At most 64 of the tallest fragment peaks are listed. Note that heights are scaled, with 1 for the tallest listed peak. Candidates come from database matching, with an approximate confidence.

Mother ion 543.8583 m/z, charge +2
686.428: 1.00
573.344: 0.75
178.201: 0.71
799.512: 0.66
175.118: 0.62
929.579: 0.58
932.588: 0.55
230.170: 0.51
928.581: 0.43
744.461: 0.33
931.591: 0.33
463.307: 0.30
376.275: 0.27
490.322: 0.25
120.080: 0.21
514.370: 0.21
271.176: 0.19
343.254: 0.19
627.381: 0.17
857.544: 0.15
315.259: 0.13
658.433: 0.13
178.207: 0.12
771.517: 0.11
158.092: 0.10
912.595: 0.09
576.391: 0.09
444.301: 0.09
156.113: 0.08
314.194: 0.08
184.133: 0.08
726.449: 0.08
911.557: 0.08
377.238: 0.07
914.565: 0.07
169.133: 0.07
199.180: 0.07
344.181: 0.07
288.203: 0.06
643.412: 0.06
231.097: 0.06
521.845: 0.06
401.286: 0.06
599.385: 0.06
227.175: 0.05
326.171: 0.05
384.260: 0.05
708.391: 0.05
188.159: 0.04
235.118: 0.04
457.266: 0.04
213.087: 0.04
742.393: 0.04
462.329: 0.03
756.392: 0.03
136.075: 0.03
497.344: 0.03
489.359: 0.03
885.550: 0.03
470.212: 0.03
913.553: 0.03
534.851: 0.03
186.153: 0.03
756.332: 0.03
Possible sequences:
1) (+229.16)-LTELILR	very likely, 95%
Modifications: a TMT 6/10/11-plex tag on the N-terminus
Precursor mass error: +0.8 ppm
Backbone bonds with an ion: 6 of 6
Observed mass: 1085.702 Da
Fragment matches: 175.118 is y1, 288.203 is y2, 401.286 is y3, 514.370 is y4, 643.412 is y5, 744.461 is y6, 343.254 is b1, 444.301 is b2, 573.344 is b3, 686.428 is b4, 799.512 is b5, 912.595 is b6, 158.092 is y1-NH3, 271.176 is y2-NH3, 384.260 is y3-NH3, 497.344 is y4-NH3, 726.449 is y6-H2O, 315.259 is a1, 658.433 is a4, 771.517 is a5, 534.851 is precursor-H2O 2+, 199.180 is int(LI-CO), 213.087 is int(TE-H2O), 227.175 is int(LI), 231.097 is int(TE), 326.171 is int(TEL-H2O), 344.181 is int(TEL), 457.266 is int(TELI), 230.170 is cleaved tag

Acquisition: Sample source (organism): Mus musculus. Conditions of this sample: run type: fraction series; material: liver; genotype: Hlcs floxed; time: 24 h fasted; tmt mix: eGFP-injected control and iCre-injected Hlcs liver knockout; fraction: 11. The digesting enzyme was trypsin. Peptides were fragmented with HCD and the spectra were recorded on Orbitrap Fusion Lumos.